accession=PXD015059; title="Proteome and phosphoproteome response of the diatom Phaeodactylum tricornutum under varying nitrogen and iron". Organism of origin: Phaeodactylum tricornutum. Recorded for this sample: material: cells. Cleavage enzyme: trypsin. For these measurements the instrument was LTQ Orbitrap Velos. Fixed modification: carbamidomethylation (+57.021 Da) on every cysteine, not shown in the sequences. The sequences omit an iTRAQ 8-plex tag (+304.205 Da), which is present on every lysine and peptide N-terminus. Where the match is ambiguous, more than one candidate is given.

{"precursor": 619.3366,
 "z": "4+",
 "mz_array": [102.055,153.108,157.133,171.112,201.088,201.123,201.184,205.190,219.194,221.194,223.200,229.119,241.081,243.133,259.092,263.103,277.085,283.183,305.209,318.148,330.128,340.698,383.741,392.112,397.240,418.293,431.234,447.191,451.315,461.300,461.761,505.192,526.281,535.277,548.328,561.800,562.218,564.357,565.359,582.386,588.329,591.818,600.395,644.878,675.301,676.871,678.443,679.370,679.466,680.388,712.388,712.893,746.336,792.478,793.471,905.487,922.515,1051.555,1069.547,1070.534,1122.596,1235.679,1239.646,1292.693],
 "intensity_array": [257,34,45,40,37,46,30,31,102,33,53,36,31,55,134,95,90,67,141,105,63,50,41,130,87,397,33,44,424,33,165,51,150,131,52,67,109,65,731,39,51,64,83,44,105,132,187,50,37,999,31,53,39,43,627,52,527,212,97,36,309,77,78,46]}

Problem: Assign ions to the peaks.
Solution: b(3) (680.388); b(2) (565.359); b(4) (793.471); b(5) (922.515); y(1) (451.315); b(1) (418.293); b(7) (1122.596); Imm-E (102.055); b(6) (1051.555); y(3) (678.443); y(5)++ (461.761); whole tag (305.209); EE internal (259.092); y(9)++ (676.871); y(6)++ (535.277); M(ox)ED internal (392.112); GLM(ox) internal (318.148); y(6) (1069.547); FD internal (263.103); M(ox)E internal (277.085); y(4)++ (397.240); y(8) (1239.646); b(8) (1235.679); y(2)++ (283.183); y(7)++ (591.818); EEA internal (330.128); IE internal (243.133); y(10)++ iso1 (712.893); y(5)-NH3 (905.487); y(2)-NH3 (548.328); LM(ox)ED internal (505.192); DI-CO internal (201.123); b(9) (1292.693); GLM(ox)E internal (447.191); IG internal (171.112); EA internal (201.088); DI internal (229.119); EE-H2O internal (241.081); y(10)++ (712.388)

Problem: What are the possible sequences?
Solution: IFDIEEAIGLM(ox)EDLNK, 99%

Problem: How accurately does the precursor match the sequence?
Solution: The error is -2.5 ppm, given a calculated m/z of 619.3382.

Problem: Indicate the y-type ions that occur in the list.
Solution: y1, y2, y3, y4, y5, y6, y7, y8, y9 and y10.

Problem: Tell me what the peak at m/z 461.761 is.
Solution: The peak at m/z 461.761 is y(5)++: the last 5 residues (EDLNK), charge 2+.

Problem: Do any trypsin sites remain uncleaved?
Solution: Count: 0.